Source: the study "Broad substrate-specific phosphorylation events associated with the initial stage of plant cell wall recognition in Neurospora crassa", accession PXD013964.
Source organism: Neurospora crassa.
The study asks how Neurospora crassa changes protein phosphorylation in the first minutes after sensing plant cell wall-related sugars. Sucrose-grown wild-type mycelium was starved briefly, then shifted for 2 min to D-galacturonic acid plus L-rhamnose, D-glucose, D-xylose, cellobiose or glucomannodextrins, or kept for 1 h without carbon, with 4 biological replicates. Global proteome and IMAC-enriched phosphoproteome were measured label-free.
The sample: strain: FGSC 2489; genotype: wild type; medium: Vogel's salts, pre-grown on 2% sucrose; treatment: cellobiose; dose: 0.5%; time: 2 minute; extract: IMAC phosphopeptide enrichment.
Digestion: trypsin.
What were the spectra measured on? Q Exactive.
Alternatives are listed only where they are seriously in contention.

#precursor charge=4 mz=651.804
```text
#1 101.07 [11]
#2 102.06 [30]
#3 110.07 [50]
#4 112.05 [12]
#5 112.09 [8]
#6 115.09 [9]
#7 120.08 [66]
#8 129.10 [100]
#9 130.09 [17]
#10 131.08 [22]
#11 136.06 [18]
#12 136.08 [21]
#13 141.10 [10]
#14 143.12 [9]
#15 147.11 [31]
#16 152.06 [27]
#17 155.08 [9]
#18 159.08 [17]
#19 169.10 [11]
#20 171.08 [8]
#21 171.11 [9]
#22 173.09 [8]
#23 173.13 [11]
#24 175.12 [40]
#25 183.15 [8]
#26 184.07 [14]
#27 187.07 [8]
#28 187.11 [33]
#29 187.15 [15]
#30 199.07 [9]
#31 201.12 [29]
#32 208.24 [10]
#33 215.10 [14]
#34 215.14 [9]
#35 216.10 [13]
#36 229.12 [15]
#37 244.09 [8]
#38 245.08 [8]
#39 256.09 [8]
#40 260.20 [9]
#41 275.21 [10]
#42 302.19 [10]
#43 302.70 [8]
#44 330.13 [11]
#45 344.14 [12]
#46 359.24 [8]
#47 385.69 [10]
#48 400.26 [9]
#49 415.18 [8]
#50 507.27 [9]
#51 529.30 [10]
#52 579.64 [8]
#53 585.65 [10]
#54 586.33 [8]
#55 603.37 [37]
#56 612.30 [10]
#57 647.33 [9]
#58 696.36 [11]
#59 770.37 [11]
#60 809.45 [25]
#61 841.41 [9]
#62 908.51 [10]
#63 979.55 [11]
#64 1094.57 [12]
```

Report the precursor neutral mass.
Computed: 2603.187 Da. Method: (m/z − 1.00728) × 4.

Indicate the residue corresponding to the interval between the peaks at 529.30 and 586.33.
The gap is 57.03, which matches glycine (G), residue mass 57.02.

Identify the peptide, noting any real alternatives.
{"SAKIEGS(ph)DAEDVDLDAVLEEYKK": "99%"}

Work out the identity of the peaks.
E immonium (102.06); y1-H2O (129.10); y1-NH3 (130.09); a2 (131.08); Y immonium (136.08); y1 (147.11); b2 (159.08); y2 (275.21); internal DVD (330.13); internal EDV (344.14); b8-H3PO4²⁺ (385.69); b4 (400.26); internal AEDV (415.18); b5 (529.30); b6 (586.33); y5 (696.36); b8-H3PO4 (770.37); y6 (809.45); b9-H3PO4 (841.41); y7 (908.51); y8 (979.55); y9 (1094.57)

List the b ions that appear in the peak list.
b2, b4, b5 and b6.